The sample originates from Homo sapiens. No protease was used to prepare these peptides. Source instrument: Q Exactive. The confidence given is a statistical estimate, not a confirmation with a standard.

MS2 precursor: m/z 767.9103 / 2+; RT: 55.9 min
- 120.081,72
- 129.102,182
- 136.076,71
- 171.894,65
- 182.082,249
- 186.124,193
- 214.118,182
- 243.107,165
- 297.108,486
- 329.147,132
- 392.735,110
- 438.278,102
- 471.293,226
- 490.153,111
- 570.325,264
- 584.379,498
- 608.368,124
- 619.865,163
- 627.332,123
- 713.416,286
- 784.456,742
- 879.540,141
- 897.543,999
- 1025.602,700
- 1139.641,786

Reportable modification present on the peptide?
None.

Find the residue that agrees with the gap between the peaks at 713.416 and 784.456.
A difference of 71.040 is observed; it matches alanine (A), residue mass 71.037.

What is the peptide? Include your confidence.
KTQLIEALQNVDY
Confidence: 99%

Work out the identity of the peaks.
136.076 = imm. Y | 182.082 = y(1) | 186.124 = int NV-CO | 214.118 = int NV | 243.107 = int QN | 297.108 = y(2) | 329.147 = int NVD | 392.735 = b(7)++ | 471.293 = b(4) | 570.325 = b(10)++ | 584.379 = b(5) | 619.865 = b(11)++ | 713.416 = b(6) | 784.456 = b(7) | 879.540 = b(8)-H2O | 897.543 = b(8) | 1025.602 = b(9) | 1139.641 = b(10)

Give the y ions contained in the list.
y1 and y2.